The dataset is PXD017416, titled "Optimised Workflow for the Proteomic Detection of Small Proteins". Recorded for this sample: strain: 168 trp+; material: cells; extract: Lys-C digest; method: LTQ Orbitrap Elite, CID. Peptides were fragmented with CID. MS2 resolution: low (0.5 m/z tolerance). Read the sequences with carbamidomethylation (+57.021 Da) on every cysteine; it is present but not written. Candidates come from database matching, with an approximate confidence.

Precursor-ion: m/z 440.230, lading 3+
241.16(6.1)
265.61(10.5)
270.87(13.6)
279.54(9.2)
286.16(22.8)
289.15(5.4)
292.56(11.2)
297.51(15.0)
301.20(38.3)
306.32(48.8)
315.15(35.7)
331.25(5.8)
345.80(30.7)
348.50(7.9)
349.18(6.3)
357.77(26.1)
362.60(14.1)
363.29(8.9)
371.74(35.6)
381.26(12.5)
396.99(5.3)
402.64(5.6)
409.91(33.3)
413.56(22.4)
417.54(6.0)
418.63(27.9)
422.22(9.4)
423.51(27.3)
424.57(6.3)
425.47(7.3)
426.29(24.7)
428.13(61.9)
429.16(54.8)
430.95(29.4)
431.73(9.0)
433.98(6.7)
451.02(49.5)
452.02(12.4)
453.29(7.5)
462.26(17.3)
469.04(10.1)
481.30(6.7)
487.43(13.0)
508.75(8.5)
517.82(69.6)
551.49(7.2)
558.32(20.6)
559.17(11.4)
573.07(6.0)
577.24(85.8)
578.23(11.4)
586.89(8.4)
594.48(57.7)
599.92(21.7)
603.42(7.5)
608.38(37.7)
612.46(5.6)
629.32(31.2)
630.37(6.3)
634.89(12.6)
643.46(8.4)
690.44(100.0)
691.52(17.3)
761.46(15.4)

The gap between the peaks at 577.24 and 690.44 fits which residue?
Observed difference: 113.20. Matching residue: leucine or isoleucine (L/I). Residue mass: 113.08.

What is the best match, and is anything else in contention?
- SDRQAALDMALK | 0.99

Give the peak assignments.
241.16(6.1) [none]
265.61(10.5) [none]
270.87(13.6) [none]
279.54(9.2) [none]
286.16(22.8) [none]
289.15(5.4) [y5^2]
292.56(11.2) [none]
297.51(15.0) [none]
301.20(38.3) [none]
306.32(48.8) [none]
315.15(35.7) [b6^2]
331.25(5.8) [none]
345.80(30.7) [y6^2]
348.50(7.9) [none]
349.18(6.3) [none]
357.77(26.1) [none]
362.60(14.1) [none]
363.29(8.9) [none]
371.74(35.6) [b7^2]
381.26(12.5) [y7^2]
396.99(5.3) [none]
402.64(5.6) [none]
409.91(33.3) [none]
413.56(22.4) [none]
417.54(6.0) [none]
418.63(27.9) [none]
422.22(9.4) [none]
423.51(27.3) [none]
424.57(6.3) [none]
425.47(7.3) [none]
426.29(24.7) [none]
428.13(61.9) [none]
429.16(54.8) [none]
430.95(29.4) [none]
431.73(9.0) [none]
433.98(6.7) [none]
451.02(49.5) [none]
452.02(12.4) [none]
453.29(7.5) [none]
462.26(17.3) [y4]
469.04(10.1) [none]
481.30(6.7) [none]
487.43(13.0) [b4]
508.75(8.5) [none]
517.82(69.6) [none]
551.49(7.2) [none]
558.32(20.6) [b5]
559.17(11.4) [none]
573.07(6.0) [none]
577.24(85.8) [y5]
578.23(11.4) [y5 M+1]
586.89(8.4) [b11^2]
594.48(57.7) [none]
599.92(21.7) [none]
603.42(7.5) [none]
608.38(37.7) [none]
612.46(5.6) [none]
629.32(31.2) [b6]
630.37(6.3) [b6 M+1]
634.89(12.6) [none]
643.46(8.4) [none]
690.44(100.0) [y6]
691.52(17.3) [y6 M+1]
761.46(15.4) [y7]

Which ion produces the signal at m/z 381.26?
The ion y7^2 gives the peak at m/z 381.26; it corresponds to the last 7 residues (ALDMALK), charge 2+.

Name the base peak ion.
m/z 690.44 is assigned as y6, that is, the last 6 residues (LDMALK), charge 1+.